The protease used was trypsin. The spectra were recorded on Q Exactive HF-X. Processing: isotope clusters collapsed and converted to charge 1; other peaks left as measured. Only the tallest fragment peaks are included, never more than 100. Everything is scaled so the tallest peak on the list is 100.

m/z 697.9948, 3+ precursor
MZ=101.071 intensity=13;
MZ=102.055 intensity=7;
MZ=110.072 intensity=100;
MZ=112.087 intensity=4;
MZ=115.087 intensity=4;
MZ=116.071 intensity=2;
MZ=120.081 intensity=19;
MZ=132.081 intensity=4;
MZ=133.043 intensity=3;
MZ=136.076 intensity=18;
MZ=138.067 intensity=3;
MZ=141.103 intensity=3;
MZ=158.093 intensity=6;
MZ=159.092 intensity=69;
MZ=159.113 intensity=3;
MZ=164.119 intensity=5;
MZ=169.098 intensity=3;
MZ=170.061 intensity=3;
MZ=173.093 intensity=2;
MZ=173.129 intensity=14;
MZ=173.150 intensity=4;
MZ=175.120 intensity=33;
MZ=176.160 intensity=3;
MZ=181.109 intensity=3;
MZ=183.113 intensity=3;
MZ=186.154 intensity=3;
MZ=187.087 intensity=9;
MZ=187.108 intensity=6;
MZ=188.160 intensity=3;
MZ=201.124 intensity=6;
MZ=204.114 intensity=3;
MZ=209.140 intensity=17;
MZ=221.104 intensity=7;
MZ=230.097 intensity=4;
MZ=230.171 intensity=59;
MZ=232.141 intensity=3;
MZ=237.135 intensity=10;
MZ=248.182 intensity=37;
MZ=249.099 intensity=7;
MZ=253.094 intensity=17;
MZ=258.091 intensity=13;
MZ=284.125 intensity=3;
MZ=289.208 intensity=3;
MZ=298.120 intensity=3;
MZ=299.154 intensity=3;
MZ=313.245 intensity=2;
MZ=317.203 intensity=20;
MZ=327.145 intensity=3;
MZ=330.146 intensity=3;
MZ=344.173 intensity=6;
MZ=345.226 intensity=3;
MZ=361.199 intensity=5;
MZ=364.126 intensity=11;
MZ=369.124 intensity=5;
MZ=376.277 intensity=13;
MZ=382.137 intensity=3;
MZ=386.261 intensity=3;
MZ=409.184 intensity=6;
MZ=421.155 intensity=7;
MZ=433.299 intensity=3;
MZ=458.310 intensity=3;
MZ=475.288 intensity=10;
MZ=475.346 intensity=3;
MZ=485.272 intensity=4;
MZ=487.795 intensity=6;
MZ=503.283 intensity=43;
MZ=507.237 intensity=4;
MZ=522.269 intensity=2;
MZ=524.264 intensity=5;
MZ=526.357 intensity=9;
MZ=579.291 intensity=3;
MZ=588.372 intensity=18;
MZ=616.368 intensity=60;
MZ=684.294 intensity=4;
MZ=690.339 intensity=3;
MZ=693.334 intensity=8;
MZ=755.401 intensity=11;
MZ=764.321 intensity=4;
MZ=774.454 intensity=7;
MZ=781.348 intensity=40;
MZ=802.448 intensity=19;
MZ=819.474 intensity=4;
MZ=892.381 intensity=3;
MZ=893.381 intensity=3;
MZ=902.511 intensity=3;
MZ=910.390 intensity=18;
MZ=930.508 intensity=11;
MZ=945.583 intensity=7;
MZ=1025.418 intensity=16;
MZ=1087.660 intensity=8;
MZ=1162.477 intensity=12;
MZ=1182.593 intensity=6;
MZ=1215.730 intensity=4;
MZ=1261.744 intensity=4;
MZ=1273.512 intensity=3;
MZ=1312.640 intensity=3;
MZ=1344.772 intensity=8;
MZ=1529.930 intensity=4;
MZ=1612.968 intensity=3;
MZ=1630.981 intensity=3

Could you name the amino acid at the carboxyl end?
R, that is, arginine.

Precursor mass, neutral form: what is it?
The m/z less the proton mass (1.00728), all multiplied by 3, is 2090.963 Da.

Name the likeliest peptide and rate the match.
(tmt)-SWLWQHDEPC(cam)YWR (confidence 99%)

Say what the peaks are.
101.071 Q immonium
102.055 E immonium
110.072 H immonium
112.087 R-NH3 immonium
133.043 C(cam) immonium
136.076 Y immonium
158.093 y(1)-NH3
159.092 W immonium
175.120 y(1)
230.097 int. PC(cam)-CO
230.171 intact tag
253.094 int. HD
258.091 int. PC(cam)
289.208 a(1)
317.203 b(1)
344.173 y(2)-NH3
361.199 y(2)
364.126 int. HDE-H2O
382.137 int. HDE
421.155 int. PC(cam)Y
475.288 a(2)
485.272 b(2)-H2O
503.283 b(2)
507.237 y(3)-NH3
524.264 y(3)
588.372 a(3)
616.368 b(3)
684.294 y(4)
764.321 y(5)-NH3
774.454 a(4)
781.348 y(5)
802.448 b(4)
892.381 y(6)-H2O
893.381 y(6)-H2O 13C
902.511 a(5)
910.390 y(6)
930.508 b(5)
1025.418 y(7)
1162.477 y(8)
1182.593 b(7)
1273.512 y(9)-NH3